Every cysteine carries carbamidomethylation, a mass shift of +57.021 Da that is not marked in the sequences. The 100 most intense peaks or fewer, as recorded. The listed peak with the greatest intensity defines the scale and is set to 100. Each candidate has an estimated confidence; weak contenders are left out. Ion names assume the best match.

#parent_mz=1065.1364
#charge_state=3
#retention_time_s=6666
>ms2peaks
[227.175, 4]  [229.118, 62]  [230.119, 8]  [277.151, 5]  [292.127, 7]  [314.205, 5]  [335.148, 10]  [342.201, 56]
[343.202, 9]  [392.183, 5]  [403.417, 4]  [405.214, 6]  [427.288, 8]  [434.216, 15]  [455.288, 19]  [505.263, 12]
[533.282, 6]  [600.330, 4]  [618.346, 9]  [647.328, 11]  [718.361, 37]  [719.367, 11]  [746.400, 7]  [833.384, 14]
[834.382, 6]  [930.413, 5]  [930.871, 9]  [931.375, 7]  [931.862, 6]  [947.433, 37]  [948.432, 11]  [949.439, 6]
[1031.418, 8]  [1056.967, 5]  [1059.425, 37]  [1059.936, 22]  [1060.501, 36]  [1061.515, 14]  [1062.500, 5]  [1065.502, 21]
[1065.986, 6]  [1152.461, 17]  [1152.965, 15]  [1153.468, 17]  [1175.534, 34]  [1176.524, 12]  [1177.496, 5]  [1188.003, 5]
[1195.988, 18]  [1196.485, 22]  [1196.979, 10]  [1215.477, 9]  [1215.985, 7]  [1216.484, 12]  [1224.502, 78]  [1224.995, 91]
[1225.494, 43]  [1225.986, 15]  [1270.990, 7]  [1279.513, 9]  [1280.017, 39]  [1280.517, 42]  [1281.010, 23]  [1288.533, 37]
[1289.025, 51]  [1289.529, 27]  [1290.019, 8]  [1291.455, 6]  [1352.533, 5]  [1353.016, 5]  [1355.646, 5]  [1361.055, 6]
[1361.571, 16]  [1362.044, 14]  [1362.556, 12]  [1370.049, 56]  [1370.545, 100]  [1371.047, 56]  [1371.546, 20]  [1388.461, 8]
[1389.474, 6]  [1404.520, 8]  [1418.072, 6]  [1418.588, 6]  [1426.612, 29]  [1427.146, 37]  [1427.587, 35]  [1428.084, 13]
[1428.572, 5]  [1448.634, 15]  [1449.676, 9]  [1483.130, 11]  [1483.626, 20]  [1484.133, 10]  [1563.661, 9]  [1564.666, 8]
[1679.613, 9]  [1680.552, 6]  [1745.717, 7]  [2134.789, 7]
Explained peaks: 335.148 = y_2, 434.216 = y_3, 533.282 = y_4, 647.328 = y_5, 718.361 = y_6, 833.384 = y_7, 947.433 = y_8, 1060.501 = y_9, 1175.534 = y_10, 1448.634 = y_12, 1563.661 = y_13, 930.871 = y_15^2, 1059.425 = y_18^2, 1152.461 = y_19^2, 1195.988 = y_20^2, 1224.502 = y_21^2, 1288.533 = y_22^2, 1370.049 = y_23^2, 1426.612 = y_24^2, 1483.130 = y_25^2, 229.118 = b_2, 342.201 = b_3, 455.288 = b_4, 618.346 = b_5, 746.400 = b_6, 1745.717 = b_15, 930.413 = y_8-17, 1215.477 = y_21-18^2, 1279.513 = y_22-18^2, 1280.017 = y_22-17^2, 1361.055 = y_23-18^2, 1361.571 = y_23-17^2, 1418.072 = y_24-17^2, 600.330 = b_5-18, 314.205 = a_3, 427.288 = a_4, 227.175 = internal-IL, 277.151 = internal-LY, 292.127 = internal-YQ, 405.214 = internal-LYQ, 230.119 = b_2 iso1, 343.202 = b_3 iso1, 719.367 = y_6 iso1, 834.382 = y_7 iso1, 931.375 = y_15^2 iso1, 948.432 = y_8 iso1, 949.439 = y_8 iso2, 1059.936 = y_18^2 iso1, 1152.965 = y_19^2 iso1, 1153.468 = y_19^2 iso2, 1196.485 = y_20^2 iso1, 1196.979 = y_20^2 iso2, 1215.985 = y_21-18^2 iso1, 1216.484 = y_21-18^2 iso2, 1224.995 = y_21^2 iso1, 1225.494 = y_21^2 iso2, 1225.986 = y_21^2 iso3, 1280.517 = y_22-17^2 iso1, 1281.010 = y_22-17^2 iso2, 1289.025 = y_22^2 iso1, 1289.529 = y_22^2 iso2, 1370.545 = y_23^2 iso1, 1371.047 = y_23^2 iso2, 1371.546 = y_23^2 iso3, 1483.626 = y_25^2 iso1, 1484.133 = y_25^2 iso2, 1564.666 = y_13 iso1
Ranking:
* VEILYQGSWGTVCDDSWDLNDANVVCR + a sodium ion in place of a proton (+21.982 Da) (site open) (90%)
Protein: Scavenger receptor cysteine-rich domain-containing protein DMBT1 (Dmbt1, Q60997)

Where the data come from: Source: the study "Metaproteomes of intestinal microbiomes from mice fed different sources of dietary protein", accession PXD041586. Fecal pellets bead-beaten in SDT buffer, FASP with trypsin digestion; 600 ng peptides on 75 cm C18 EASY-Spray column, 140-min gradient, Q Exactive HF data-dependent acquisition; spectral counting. Sample details: strain: C57BL/6J; material: feces; treatment: 20% casein protein diet. The proteins had been digested by trypsin. Run on Q Exactive HF, fragmented with HCD.